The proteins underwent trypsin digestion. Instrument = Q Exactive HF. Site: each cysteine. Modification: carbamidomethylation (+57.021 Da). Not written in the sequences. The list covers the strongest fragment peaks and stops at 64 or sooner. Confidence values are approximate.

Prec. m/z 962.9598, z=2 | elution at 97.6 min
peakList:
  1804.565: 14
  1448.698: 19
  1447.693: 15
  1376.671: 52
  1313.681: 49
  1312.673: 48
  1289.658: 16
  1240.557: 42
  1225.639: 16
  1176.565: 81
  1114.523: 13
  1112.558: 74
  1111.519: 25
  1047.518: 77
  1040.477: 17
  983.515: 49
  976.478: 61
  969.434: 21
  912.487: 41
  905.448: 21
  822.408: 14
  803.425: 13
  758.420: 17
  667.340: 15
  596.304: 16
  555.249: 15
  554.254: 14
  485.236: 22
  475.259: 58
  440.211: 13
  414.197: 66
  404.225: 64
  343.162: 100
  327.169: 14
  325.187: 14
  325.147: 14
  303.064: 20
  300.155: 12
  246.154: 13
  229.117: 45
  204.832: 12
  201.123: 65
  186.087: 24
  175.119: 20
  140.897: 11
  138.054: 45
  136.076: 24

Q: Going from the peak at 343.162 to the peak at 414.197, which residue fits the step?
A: The gap comes to 71.035. The residue that fits is alanine (A), residue mass 71.037.

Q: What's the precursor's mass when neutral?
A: That works out to 1923.905 Da: (m/z − 1.00728) × 2.

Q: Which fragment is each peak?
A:
175.119 → y1 +R
246.154 → y2 +A
404.225 → y4 +GT
475.259 → y5 +A
822.408 → y8 +SM[+15.9949]I
969.434 → y9 +M[+15.9949]
1040.477 → y10 +A
1111.519 → y11 +A
1240.557 → y12 +E
905.448 → y18²⁺
229.117 → b2 +DL
343.162 → b3 +N
414.197 → b4 +A
485.236 → b5 +A
976.478 → y10-CH4SO
1047.518 → y11-CH4SO
1176.565 → y12-CH4SO
1376.671 → y14-CH4SO
325.147 → b3-H2O
554.254 → b6-H2O
555.249 → b6-NH3
667.340 → b7-H2O
201.123 → a2
186.087 → internal NA

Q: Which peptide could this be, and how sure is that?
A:
1) DLNAASLEAAM[+15.9949]SM[+15.9949]IAGTAR (almost certain, 99%)

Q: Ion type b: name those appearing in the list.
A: b2, b3, b4 and b5.

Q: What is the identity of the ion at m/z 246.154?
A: The peak at m/z 246.154 comes from y2, that is, the last 2 residues (AR), charge 1+.

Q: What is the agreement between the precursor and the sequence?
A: Computed m/z 962.9588, giving +1.1 ppm error.